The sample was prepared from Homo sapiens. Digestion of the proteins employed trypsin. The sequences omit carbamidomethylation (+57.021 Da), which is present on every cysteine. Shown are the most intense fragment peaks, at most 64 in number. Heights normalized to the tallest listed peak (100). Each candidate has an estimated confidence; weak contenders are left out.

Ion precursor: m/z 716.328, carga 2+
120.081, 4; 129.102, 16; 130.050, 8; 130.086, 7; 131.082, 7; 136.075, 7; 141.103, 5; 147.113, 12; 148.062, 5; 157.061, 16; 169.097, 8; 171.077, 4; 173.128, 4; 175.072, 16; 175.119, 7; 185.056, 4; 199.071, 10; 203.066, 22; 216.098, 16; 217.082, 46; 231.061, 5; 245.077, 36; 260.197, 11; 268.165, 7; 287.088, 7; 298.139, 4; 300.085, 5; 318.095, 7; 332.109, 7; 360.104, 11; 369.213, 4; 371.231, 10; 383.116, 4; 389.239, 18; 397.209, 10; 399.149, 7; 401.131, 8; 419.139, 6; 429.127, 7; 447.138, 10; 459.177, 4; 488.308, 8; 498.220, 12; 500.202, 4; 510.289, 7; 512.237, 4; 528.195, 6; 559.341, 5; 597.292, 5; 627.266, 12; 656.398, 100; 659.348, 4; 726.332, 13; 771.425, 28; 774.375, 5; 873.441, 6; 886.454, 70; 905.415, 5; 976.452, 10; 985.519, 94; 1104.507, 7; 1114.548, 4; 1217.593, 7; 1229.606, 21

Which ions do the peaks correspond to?
656.398 y6, 985.519 y9, 886.454 y8, 217.082 internal-DE-28, 245.077 internal-DE, 771.425 y7, 203.066 b2, 389.239 y3, 175.072 a2, 129.102 y1-18, 147.113 y1, 260.197 y2, 360.104 internal-DDE, 447.138 b4, 371.231 y3-18, 397.209 internal-PAVE, 488.308 y4, 169.097 internal-PA, 130.086 y1-17, 429.127 b4-18, 268.165 internal-PAV, 318.095 b3, 399.149 internal-DDPA, 510.289 internal-PAVEL, 419.139 a4, 528.195 b5-18, 559.341 y5, 231.061 internal-DD, 300.085 b3-18, 141.103 internal-PA-28, 185.056 b2-18

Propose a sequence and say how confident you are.
SDDEVDDPAVELK (high, 99%)

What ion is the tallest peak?
Peak m/z 656.398 -> y6: the last 6 residues (PAVELK), charge 1+.

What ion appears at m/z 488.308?
m/z 488.308 represents y4, namely the last 4 residues (VELK), charge 1+.

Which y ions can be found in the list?
y1, y2, y3, y4, y5, y6, y7, y8 and y9.